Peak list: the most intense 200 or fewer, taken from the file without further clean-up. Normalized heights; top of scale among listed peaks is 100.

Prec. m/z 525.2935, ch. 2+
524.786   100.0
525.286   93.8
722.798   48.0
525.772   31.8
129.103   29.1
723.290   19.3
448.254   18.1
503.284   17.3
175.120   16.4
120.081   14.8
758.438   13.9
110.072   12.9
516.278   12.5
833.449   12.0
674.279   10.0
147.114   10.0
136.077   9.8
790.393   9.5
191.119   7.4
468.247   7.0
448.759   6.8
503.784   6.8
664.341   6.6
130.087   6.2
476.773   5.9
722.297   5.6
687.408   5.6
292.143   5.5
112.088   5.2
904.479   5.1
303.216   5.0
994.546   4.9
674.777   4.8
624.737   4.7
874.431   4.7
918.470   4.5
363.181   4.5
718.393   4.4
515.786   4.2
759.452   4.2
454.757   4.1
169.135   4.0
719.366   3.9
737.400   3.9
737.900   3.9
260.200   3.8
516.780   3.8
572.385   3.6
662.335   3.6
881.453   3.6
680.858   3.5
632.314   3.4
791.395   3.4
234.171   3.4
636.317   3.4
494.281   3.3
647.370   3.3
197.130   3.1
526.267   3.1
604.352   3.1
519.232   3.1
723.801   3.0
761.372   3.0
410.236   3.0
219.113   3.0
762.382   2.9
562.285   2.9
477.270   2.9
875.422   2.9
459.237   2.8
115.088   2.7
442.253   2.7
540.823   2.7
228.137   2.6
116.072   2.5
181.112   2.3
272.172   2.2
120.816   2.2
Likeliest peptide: PGHADLAGALK
Certainty: 99%
Also possible: none found
Molecular formula: C46H76N14O14
Interpreted peaks: 129.103 = y1-H2O, 448.254 = y9^2, 758.438 = y8, 110.072 = imm H, 516.278 = parent-H2O^2, 147.114 = y1, 790.393 = b9, 468.247 = y10-NH3^2, 448.759 = y9^2 isotope, 130.087 = y1-NH3, 476.773 = y10^2, 687.408 = y7, 292.143 = b3, 363.181 = b4, 719.366 = b8, 260.200 = y2, 516.780 = parent-H2O^2 isotope, 572.385 = y6, 662.335 = b7, 791.395 = b9 isotope, 477.270 = y10^2 isotope

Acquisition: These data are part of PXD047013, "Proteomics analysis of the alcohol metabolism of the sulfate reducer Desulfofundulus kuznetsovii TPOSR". Taxon: Desulfofundulus sp. TPOSR. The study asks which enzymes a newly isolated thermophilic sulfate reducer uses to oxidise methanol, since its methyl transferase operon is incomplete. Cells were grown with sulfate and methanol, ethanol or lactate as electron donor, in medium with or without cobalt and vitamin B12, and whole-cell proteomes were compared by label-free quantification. The sample: strain: TPOSR (DSM 110707); genome: GCF_011393055.1; material: cells; treatment: lactate (20 mM) as electron donor; time: mid-exponential phase. For digestion, trypsin was used. Peptides were fragmented with HCD and the spectra were recorded on Orbitrap Exploris 480.